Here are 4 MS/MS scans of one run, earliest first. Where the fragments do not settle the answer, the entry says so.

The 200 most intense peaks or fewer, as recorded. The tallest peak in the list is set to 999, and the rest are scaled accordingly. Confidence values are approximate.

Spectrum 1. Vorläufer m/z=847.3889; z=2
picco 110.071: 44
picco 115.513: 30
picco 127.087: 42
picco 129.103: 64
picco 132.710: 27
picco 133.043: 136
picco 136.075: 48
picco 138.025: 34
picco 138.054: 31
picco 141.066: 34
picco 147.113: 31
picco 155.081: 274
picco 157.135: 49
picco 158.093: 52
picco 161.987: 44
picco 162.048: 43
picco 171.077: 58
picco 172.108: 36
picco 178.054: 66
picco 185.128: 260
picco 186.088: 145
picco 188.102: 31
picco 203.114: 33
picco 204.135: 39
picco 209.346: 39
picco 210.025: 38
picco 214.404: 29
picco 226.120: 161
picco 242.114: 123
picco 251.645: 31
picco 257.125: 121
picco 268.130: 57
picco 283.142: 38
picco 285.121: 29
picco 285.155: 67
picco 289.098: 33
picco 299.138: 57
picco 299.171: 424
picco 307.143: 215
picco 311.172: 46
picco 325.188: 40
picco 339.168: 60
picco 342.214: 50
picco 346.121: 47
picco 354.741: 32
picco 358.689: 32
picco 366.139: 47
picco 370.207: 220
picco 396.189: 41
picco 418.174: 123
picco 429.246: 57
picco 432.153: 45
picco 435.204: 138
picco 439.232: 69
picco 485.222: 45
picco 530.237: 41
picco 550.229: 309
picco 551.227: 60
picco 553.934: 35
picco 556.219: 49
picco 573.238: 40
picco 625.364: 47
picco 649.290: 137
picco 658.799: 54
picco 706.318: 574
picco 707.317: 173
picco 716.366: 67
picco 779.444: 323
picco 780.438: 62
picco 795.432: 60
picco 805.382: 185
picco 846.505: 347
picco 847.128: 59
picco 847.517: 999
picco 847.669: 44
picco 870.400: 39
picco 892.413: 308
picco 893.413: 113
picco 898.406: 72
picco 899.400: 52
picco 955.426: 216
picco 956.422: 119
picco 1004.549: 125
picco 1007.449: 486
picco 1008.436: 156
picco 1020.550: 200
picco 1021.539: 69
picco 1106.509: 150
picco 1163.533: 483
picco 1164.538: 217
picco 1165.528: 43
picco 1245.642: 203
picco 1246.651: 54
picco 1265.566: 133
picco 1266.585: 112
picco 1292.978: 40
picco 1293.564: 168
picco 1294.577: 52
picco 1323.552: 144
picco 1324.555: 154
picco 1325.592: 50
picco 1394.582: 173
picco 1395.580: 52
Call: IANAC(+57.02)GVDSVGVDQC(+57.02)K as its M+1 isotope
P(correct): 99%
Bonds covered: 14 of 15 | Observed mass: 1692.763 Da (M+1 peak)
Fragment annotation: 129.103 y1-H2O, 133.043 C(cam) immonium, 147.113 y1, 157.135 a2, 158.093 internal AN-CO, 185.128 b2, 186.088 internal AN, 257.125 internal ANA, 289.098 internal QC(+57.02), 299.171 b3, 307.143 y2, 342.214 a4, 370.207 b4, 418.174 y3-NH3, 432.153 internal C(+57.02)GVD, 435.204 y3, 530.237 b5, 550.229 y4, 649.290 y5, 706.318 y6, 707.317 y6 isotope, 805.382 y7, 892.413 y8, 893.413 y8 isotope, 1007.449 y9, 1106.509 y10, 1163.533 y11, 1164.538 y11 isotope, 1323.552 y12, 1324.555 y12 isotope, 1394.582 y13, 1395.580 y13 isotope

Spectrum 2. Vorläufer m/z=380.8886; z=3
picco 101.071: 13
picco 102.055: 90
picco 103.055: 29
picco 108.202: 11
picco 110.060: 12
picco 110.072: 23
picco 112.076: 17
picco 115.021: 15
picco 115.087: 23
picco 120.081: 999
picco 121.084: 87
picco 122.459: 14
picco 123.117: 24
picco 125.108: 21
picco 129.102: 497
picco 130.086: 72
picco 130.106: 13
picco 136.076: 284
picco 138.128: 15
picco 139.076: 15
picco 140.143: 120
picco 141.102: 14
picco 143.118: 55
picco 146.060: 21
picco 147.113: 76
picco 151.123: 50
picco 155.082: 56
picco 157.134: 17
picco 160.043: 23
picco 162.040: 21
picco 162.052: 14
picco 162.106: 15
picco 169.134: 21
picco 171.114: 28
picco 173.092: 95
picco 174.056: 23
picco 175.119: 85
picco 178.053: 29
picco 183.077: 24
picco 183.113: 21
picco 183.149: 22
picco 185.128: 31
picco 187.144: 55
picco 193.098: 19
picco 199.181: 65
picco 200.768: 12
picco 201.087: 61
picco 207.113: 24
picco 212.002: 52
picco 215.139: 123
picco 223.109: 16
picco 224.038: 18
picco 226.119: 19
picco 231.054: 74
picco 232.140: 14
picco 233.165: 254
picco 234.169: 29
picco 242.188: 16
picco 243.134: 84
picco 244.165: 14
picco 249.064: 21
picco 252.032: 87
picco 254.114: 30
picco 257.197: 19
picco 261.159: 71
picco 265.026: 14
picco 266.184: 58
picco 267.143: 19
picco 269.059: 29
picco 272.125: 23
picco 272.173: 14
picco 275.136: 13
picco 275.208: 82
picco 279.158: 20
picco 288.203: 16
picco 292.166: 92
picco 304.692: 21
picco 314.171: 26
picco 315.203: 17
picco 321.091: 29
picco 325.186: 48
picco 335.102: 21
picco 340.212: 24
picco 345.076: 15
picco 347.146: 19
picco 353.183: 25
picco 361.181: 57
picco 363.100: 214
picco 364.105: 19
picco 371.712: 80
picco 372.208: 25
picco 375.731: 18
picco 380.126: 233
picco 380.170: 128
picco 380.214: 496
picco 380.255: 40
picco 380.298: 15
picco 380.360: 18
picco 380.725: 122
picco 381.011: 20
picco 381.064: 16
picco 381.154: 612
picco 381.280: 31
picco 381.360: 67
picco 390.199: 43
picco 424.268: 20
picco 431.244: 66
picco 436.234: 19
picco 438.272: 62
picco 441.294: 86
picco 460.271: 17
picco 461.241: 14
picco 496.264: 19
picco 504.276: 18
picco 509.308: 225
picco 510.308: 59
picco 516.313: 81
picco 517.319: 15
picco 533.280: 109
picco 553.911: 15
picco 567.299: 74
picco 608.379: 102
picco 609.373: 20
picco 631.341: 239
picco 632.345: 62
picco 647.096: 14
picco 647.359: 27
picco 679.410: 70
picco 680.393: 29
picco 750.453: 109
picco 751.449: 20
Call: FLEAAVAYKK as its M+1 isotope
P(correct): 99%
Bonds covered: 8 of 9 | Observed mass: 1139.644 Da (M+1 peak)
Fragment annotation: 102.055 E immonium, 120.081 F immonium, 121.084 F immonium isotope, 129.102 y1-H2O, 130.086 y1-NH3, 130.106 y1-H2O isotope, 136.076 Y immonium, 143.118 internal AV-CO, 147.113 y1, 171.114 internal AV, 173.092 internal EA-CO, 183.077 internal EA-H2O, 201.087 internal EA, 215.139 internal LE-CO, 233.165 a2, 234.169 a2 isotope, 243.134 internal LE, 254.114 internal EAA-H2O, 257.197 y2-H2O, 261.159 b2, 272.125 internal EAA, 275.208 y2, 292.166 internal YK, 304.692 y5 2+, 314.171 internal LEA, 340.212 y6 2+, 375.731 y7 2+, 390.199 b3, 431.244 y8-H2O 2+, 438.272 y3, 461.241 b4, 509.308 y4, 510.308 y4 isotope, 608.379 y5, 631.341 b6, 632.345 b6 isotope, 679.410 y6, 750.453 y7

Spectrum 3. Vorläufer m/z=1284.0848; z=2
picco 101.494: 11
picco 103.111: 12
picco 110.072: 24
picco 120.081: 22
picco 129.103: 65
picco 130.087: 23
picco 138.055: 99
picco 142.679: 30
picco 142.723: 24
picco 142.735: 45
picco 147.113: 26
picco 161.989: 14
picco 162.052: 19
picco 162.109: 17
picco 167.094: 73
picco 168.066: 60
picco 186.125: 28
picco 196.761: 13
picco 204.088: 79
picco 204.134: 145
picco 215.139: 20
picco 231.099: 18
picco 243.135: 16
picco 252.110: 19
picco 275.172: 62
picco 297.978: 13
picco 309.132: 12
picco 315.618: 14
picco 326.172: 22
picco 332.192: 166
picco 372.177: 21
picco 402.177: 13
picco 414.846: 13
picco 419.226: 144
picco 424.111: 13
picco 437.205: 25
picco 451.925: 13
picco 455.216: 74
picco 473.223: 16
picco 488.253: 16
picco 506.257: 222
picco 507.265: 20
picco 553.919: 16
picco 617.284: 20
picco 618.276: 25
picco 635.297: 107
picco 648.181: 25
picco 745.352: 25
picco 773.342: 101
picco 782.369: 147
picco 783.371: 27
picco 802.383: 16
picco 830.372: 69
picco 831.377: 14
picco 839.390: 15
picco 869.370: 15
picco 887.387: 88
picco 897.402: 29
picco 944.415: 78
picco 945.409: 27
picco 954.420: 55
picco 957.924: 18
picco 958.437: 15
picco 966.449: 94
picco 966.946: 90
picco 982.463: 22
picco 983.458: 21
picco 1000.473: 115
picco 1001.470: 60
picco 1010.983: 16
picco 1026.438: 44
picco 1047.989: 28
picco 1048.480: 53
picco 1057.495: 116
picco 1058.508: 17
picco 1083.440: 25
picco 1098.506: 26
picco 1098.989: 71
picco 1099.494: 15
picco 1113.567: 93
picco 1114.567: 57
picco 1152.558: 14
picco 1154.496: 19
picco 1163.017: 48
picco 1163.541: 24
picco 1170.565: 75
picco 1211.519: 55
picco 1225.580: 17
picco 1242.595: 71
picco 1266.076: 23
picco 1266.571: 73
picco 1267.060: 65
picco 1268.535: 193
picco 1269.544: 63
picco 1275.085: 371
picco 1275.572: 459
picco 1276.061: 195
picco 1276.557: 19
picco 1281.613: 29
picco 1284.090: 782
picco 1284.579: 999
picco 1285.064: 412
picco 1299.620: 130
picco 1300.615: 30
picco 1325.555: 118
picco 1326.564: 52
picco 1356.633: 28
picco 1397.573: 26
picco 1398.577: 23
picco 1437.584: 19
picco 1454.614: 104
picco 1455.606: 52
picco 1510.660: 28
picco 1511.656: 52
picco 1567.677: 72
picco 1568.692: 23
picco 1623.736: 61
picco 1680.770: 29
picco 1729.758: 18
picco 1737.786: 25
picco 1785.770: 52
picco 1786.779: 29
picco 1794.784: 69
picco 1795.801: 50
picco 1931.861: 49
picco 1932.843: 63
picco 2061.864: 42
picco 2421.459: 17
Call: EIETYHNLLE(+57.02)GGQEDFESSGAGK
P(correct): 55%
Runners-up: EIETYHNLLEGGQED(+57.02)FESSGAGK (15%)
The site of the modification is ambiguous.
Observed mass: 2566.155 Da
Fragment annotation, taking the likeliest candidate: 110.072 H immonium, 120.081 F immonium, 129.103 y1-H2O, 130.087 y1-NH3, 147.113 y1, 186.125 y2-H2O, 204.134 y2, 215.139 a2, 231.099 internal ET, 243.135 b2, 252.110 internal HN, 275.172 y3, 332.192 y4, 372.177 b3, 402.177 internal TYH, 419.226 y5, 455.216 b4-H2O, 473.223 b4, 488.253 y6-H2O, 506.257 y6, 507.265 y6 isotope, 617.284 y7-H2O, 618.276 b5-H2O, 635.297 y7, 745.352 a6, 773.342 b6, 782.369 y8, 783.371 y8 isotope, 869.370 b7-H2O, 887.387 b7, 897.402 y9, 957.924 b16-H2O 2+, 966.449 y18 2+, 966.946 y18 2+ isotope, 982.463 b8-H2O, 983.458 b8-H2O isotope, 1000.473 b8, 1001.470 b8 isotope, 1026.438 y10, 1047.989 y19 2+, 1098.506 y20 2+, 1113.567 b9, 1114.567 b9 isotope, 1154.496 y11, 1163.017 y21 2+, 1211.519 y12, 1268.535 y13, 1269.544 y13 isotope, 1275.085 parent-H2O 2+, 1281.613 b10-H2O, 1299.620 b10, 1300.615 b10 isotope, 1356.633 b11, 1437.584 y14-NH3, 1454.614 y14, 1455.606 y14 isotope, 1567.677 y15, 1568.692 y15 isotope, 1680.770 y16, 1785.770 b15, 1786.779 b15 isotope, 1794.784 y17, 1795.801 y17 isotope, 1931.861 y18

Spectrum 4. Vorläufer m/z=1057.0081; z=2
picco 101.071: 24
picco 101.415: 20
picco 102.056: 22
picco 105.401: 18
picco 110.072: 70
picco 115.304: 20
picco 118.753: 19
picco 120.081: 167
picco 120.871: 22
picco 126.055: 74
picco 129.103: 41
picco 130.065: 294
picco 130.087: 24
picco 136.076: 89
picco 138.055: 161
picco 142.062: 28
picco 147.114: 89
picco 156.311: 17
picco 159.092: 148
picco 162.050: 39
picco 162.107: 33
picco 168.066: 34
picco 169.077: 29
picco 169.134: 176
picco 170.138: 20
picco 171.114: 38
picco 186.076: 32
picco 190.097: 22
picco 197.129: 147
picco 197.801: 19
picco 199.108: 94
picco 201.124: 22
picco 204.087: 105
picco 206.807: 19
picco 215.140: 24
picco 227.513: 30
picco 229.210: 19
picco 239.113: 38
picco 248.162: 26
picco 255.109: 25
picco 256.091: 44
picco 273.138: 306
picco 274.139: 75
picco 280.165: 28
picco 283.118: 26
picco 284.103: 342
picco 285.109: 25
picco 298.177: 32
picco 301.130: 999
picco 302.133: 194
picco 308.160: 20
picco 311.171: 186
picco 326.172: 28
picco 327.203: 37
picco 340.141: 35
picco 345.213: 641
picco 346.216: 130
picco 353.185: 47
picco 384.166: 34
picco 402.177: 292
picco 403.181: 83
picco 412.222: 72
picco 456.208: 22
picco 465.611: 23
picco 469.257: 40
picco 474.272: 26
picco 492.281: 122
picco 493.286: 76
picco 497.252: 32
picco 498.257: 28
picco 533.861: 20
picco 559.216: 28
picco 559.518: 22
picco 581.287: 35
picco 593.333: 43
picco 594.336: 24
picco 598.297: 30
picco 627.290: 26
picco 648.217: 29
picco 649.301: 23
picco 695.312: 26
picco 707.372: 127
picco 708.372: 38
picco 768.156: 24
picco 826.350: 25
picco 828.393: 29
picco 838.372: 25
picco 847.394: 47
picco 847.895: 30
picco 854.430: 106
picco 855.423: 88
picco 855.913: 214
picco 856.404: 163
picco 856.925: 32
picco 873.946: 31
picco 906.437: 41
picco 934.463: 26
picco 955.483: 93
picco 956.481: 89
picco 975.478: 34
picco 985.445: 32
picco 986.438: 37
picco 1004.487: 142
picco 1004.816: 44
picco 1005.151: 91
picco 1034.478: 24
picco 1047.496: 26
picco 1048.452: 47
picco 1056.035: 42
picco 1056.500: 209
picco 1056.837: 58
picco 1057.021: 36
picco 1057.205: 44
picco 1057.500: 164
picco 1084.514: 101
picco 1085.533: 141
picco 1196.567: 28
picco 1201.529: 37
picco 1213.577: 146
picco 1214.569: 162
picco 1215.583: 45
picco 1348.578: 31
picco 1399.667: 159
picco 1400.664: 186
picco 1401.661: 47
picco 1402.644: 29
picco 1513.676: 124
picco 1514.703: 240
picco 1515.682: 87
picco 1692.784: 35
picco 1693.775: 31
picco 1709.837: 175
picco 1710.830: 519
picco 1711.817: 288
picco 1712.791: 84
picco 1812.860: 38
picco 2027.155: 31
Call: NWTPVNWEETFNTFPTK as its M+2 isotope
P(correct): 90%
Bonds covered: 14 of 16 | Observed mass: 2112.002 Da (M+2 peak)
Fragment annotation: 102.056 E immonium, 120.081 F immonium, 129.103 y1-H2O, 130.087 y1-NH3, 147.114 y1, 159.092 W immonium, 169.134 internal PV-CO, 170.138 internal PV-CO isotope, 171.114 internal TP-CO, 197.129 internal PV, 199.108 internal TP, 248.162 y2, 273.138 a2, 274.139 a2 isotope, 280.165 internal TPV-H2O, 283.118 b2-H2O, 284.103 b2-NH3, 285.109 b2-NH3 isotope, 298.177 internal TPV, 301.130 b2, 302.133 b2 isotope, 311.171 internal PVN, 327.203 y3-H2O, 345.213 y3, 346.216 y3 isotope, 384.166 b3-H2O, 402.177 b3, 403.181 b3 isotope, 412.222 internal TPVN, 474.272 y4-H2O, 492.281 y4, 493.286 y4 isotope, 497.252 internal PVNW, 559.216 internal NWEE, 593.333 y5, 594.336 y5 isotope, 598.297 b5, 695.312 b6-NH3, 707.372 y6, 708.372 y6 isotope, 854.430 y7, 855.423 y14 2+, 955.483 y8, 956.481 y8 isotope, 1047.496 parent-NH3 2+, 1084.514 y9, 1196.567 y10-NH3, 1213.577 y10, 1399.667 y11, 1400.664 y11 isotope, 1401.661 y11 2nd isotope, 1513.676 y12, 1692.784 y14-NH3, 1693.775 y14-NH3 isotope, 1709.837 y14, 1710.830 y14 isotope

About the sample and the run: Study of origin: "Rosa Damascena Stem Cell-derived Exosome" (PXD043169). The sample was sourced from Rosa x damascena. Protease for the digest: trypsin. Instrument = Q Exactive.